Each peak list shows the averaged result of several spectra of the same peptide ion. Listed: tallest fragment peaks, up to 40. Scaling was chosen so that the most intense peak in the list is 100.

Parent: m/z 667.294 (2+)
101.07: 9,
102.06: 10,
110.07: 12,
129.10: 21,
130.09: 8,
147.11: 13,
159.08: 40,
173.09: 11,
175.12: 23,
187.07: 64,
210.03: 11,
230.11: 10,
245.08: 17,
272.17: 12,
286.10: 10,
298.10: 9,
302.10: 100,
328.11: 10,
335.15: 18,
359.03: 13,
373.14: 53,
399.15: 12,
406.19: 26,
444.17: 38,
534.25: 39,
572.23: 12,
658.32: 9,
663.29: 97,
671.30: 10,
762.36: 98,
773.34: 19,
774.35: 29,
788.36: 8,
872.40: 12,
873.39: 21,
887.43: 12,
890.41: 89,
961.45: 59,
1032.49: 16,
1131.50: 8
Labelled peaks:
| m/z | ion |
|---|---|
| 175.12 | y(1) +R |
| 335.15 | y(2) +C[Carbamidomethyl] |
| 406.19 | y(3) +A |
| 534.25 | y(4) +Q |
| 663.29 | y(5) +E |
| 762.36 | y(6) +V |
| 890.41 | y(7) +Q |
| 961.45 | y(8) +A |
| 1032.49 | y(9) +A |
| 187.07 | b(2) +DA |
| 302.10 | b(3) +D |
| 373.14 | b(4) +A |
| 444.17 | b(5) +A |
| 572.23 | b(6) +Q |
| 671.30 | b(7) +V |
| 872.40 | y(7)-H2O |
| 873.39 | y(7)-NH3 |
| 159.08 | a(2) |
| 101.07 | immonium Q |
| 102.06 | immonium E |
Interpretation: DADAAQVEQAC[Carbamidomethyl]R (very high)
Calculated monoisotopic mass: 1332.5728 Da; Matched intensity: 77%; Bond coverage: 10 of 11; Order not fixed by the main ion series: D1-A2

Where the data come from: In terms of species, the sample is from Escherichia coli. Dissociation method: HCD.